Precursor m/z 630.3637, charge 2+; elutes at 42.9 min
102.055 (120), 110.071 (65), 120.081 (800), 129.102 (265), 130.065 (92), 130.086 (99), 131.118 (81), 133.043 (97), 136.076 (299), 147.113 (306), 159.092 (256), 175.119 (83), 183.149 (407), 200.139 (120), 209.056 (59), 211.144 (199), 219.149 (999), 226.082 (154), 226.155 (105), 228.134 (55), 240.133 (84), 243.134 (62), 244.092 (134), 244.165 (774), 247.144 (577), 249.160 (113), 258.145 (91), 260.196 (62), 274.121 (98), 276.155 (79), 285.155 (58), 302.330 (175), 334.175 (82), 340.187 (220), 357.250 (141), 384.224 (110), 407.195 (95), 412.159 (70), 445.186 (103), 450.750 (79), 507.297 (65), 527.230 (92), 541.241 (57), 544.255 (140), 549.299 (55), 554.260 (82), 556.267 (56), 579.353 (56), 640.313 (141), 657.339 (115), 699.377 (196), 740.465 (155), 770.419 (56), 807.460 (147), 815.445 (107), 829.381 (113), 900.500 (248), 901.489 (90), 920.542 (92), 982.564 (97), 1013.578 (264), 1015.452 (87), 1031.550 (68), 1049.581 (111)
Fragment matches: [(120.081, "imm. F"), (129.102, "y1-H2O"), (130.086, "y1-NH3"), (133.043, "imm. C(cam)"), (147.113, "y1"), (183.149, "internal IP-CO"), (211.144, "internal IP"), (219.149, "a2"), (226.155, "y2-H2O"), (244.165, "y2"), (247.144, "b2"), (274.121, "internal IC[+57.0215]"), (285.155, "internal NGL"), (357.250, "y3"), (384.224, "internal NGLV"), (445.186, "internal IC[+57.0215]NG"), (450.750, "y8++"), (507.297, "y9++"), (740.465, "y7"), (900.500, "y8"), (1013.578, "y9")]
Possible identities:
1. FVIC[+57.0215]NGLVIPK	99%
Mods: carbamidomethylation on C4; Calculated monoisotopic mass: 1258.7108 Da; Error: +1.7 ppm; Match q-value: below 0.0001; From protein: Uncharacterized protein (QR46_2301, A0A132NUG6); Species: Giardia duodenalis; Precursor neutral mass: 1258.713 Da; Order taken from the database: F1-V2, N5-V8

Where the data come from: Sampled organism(s): Giardia duodenalis assemblage B. The protein sample was treated with trypsin for digestion. For these measurements the instrument was Q Exactive HF and fragmentation was done by HCD.